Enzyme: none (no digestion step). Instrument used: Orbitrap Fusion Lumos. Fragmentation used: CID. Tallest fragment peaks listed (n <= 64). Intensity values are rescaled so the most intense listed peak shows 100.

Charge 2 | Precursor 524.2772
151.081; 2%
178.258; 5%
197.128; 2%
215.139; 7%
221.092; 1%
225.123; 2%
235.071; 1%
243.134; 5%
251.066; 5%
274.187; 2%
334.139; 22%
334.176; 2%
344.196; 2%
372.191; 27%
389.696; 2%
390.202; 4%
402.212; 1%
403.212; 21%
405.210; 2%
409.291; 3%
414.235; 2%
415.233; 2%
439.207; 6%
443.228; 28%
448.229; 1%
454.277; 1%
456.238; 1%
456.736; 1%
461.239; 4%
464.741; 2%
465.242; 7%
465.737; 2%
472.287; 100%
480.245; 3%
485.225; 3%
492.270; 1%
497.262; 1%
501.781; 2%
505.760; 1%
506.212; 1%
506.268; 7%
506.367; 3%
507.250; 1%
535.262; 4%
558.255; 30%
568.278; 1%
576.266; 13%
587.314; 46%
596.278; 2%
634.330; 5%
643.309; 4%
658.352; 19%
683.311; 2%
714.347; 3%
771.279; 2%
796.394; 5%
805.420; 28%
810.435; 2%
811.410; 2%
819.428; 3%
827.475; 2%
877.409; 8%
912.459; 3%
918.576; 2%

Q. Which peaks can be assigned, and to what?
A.
mz,ion
472.287,y4
587.314,y5 +D
658.352,y6 +A
805.420,y7 +F
403.212,y7++
243.134,b2 +EI
390.202,b3 +F
461.239,b4 +A
576.266,b5 +D
465.737,b8++ +PRT
454.277,y4-H2O
225.123,b2-H2O
372.191,b3-H2O
443.228,b4-H2O
558.255,b5-H2O
811.410,b7-H2O
912.459,b8-H2O
456.736,b8-H2O++
215.139,a2
334.139,int FAD

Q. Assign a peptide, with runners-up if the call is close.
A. EIFADPRTV (0.99)
Apparently also in the isolation window: GIYAYGFEK/2 at m/z 524.26, with b3 334.176, b4 405.210, y4 480.245, b5 568.278, y5 643.309, y6 714.347, y7 877.409